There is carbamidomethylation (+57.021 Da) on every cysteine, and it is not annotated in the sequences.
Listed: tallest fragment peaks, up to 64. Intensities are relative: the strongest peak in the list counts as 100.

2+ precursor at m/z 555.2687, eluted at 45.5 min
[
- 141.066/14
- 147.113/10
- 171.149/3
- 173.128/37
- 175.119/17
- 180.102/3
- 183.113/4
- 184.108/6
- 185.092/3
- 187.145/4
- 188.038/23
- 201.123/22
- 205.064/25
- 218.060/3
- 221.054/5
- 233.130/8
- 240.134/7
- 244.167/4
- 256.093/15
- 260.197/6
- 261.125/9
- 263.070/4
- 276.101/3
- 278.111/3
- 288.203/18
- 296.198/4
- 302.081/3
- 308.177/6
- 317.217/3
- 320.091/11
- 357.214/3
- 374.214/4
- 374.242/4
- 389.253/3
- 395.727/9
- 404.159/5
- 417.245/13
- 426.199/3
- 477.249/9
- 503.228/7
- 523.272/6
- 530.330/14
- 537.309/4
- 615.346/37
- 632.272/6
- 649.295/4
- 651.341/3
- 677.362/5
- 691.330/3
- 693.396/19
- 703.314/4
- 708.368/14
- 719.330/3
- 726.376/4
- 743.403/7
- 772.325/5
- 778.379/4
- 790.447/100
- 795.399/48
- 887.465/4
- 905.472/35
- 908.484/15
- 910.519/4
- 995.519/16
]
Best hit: GM[Oxidation]DPYIELR
Confidence: very strong, 99%
PTMs: oxidation on M2 | Molecular formula: C48H76N12O16S | Monoisotopic mass: 1108.5223 Da | From protein: Chemokine subfamily B Cys-X-Cys (Ppbp, Q9EQI5) | Residues: 43-51 | Neutral mass: 1108.523 Da | Specificity: one end was not made by the enzyme | Order not fixed by the main ion series: G1-M2
Explained peaks: 141.07 b2-CH4SO, 175.12 y1, 205.06 b2, 256.09 b3-CH4SO, 288.20 y2, 302.08 b3-H2O, 320.09 b3, 395.73 y6 2+, 417.25 y3, 523.27 precursor-CH4SO 2+, 530.33 y4, 693.40 y5, 790.45 y6, 887.47 y7-H2O, 905.47 y7

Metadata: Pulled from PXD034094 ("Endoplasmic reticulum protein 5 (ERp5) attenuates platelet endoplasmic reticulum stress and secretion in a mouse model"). The sample was sourced from Mus musculus. Sample details: genotype: wild type; material: platelet releasate; treatment: thrombin 0.5 U/ml; time: 5 min; sex: male. Protein digestion was performed with trypsin. Instrument: Q Exactive HF, HCD.